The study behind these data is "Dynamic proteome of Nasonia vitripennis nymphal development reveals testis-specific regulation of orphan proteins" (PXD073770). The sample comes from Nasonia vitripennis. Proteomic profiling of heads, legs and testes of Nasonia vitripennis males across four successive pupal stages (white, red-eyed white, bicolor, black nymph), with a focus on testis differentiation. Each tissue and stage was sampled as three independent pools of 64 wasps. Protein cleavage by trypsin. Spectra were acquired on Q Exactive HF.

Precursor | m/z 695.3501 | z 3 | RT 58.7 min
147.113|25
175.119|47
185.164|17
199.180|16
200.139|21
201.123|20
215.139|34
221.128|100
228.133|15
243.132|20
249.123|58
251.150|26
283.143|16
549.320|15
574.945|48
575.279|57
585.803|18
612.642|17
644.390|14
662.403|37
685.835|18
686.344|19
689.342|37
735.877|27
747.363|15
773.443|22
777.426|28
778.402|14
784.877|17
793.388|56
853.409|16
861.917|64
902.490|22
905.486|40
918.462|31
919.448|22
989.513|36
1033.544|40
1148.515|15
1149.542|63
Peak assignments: 175.119 y1, 200.139 internal-NL-CO, 221.128 a2, 228.133 internal-NL, 249.123 b2, 251.150 internal-LH, 549.320 y4, 574.945 y14(3+), 575.279 y14(3+) M+1, 585.803 y9(2+), 612.642 y15(3+), 662.403 y5, 689.342 parent-H2O(3+), 735.877 y12(2+), 777.426 y6, 784.877 y13-NH3(2+), 793.388 y13(2+), 853.409 y14-NH3(2+), 861.917 y14(2+), 905.486 y7, 918.462 y15(2+), 1033.544 y8
Peptide: TFLHDAQTHQQDLFNLR
P(correct): 99%
PTMs: none
Chemical formula: C92H138N28O28
Theoretical neutral mass: 2083.0235 Da
Bond coverage: 11 of 16
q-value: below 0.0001
Neutral mass: 2083.028 Da